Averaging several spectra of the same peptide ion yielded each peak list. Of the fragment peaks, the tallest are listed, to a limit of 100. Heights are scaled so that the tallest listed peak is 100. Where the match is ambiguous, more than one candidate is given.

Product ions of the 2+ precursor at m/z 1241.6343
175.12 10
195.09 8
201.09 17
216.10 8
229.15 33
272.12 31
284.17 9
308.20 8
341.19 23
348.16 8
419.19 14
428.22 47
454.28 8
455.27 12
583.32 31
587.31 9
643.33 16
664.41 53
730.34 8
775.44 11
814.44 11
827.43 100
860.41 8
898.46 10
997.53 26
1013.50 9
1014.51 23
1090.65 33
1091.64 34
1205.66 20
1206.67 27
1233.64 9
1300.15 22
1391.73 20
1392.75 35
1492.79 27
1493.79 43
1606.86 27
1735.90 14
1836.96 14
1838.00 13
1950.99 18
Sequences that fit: {"AEAFLN[Deamidated]TELTWDGIQQPLLGHK": "leaning, 70%", "AEAFLNTELTWDGIQ[Deamidated]QPLLGHK": "doubtful, 15%", "AEAFLNTELTWDGIQQ[Deamidated]PLLGHK": "doubtful, 15%"}
Protein's organism: Escherichia coli
Peak assignments (first sequence): 201.09 [b2], 272.12 [b3], 284.17 [y2], 341.19 [y3], 348.16 [int EAF], 419.19 [b4], 454.28 [y4], 664.41 [y6], 730.34 [b7-H2O], 775.44 [y7-NH3], 1090.65 [y10], 1091.64 [y10 isotope], 1205.66 [y11], 1206.67 [y11 isotope], 1391.73 [y12], 1492.79 [y13], 1493.79 [y13 isotope], 1950.99 [y17]

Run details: The sample was prepared from Escherichia coli. Fragmentation method: HCD.